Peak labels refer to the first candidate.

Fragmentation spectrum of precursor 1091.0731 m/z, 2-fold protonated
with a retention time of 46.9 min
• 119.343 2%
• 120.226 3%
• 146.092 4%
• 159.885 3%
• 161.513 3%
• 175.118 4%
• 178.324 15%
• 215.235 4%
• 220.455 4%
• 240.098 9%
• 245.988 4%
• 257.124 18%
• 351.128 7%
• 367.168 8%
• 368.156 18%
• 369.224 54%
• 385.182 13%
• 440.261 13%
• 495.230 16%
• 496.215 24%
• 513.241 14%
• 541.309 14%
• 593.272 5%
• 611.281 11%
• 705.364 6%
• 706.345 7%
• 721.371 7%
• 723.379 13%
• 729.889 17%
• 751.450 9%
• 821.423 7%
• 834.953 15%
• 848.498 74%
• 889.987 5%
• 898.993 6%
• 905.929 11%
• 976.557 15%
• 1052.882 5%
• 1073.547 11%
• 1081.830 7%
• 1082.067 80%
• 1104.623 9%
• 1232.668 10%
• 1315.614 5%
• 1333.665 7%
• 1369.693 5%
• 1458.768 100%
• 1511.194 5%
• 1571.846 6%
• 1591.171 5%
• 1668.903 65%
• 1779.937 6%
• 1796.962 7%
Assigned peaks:
ion	m/z
y1+ +R	175.118
y3+ +PP	369.224
y4+ +A	440.261
y5+ +T	541.309
y7+ +PI	751.450
y8+ +P	848.498
y9+ +Q	976.557
y10+ +Q	1104.623
y11+ +Q	1232.668
y13+ +PE	1458.768
y13++	729.889
y14+ +L	1571.846
y15+ +P	1668.903
y15++	834.953
y16+ +Q	1796.962
y16++	898.993
b2+ +QQ	257.124
b3+ +Q	385.182
b4+ +Q	513.241
b6+ +PL	723.379
y13-NH3++	721.371
y16-NH3+	1779.937
y16-H2O++	889.987
b2-NH3+	240.098
b3-H2O+	367.168
b3-NH3+	368.156
b4-H2O+	495.230
b4-NH3+	496.215
b5-NH3+	593.272
b6-H2O+	705.364
b6-NH3+	706.345
p-H2O++	1082.067
int. PEQQQ	611.281
Candidate: QQQQPLPEQQQPPITAPPR (almost certain)
Monoisotopic mass: 2180.1338 Da
Precursor error: -1.0 ppm
Neutral mass: 2180.132 Da
Order taken from the database: P7-E8, P13-I14

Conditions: Organisms in this study: Yarrowia lipolytica and Rhodotorula toruloides. Experimental condition: strain: IFO0880; material: cells; method: label-free data-dependent acquisition, Orbitrap Fusion Lumos. Digestion enzyme: trypsin. Acquired with HCD fragmentation.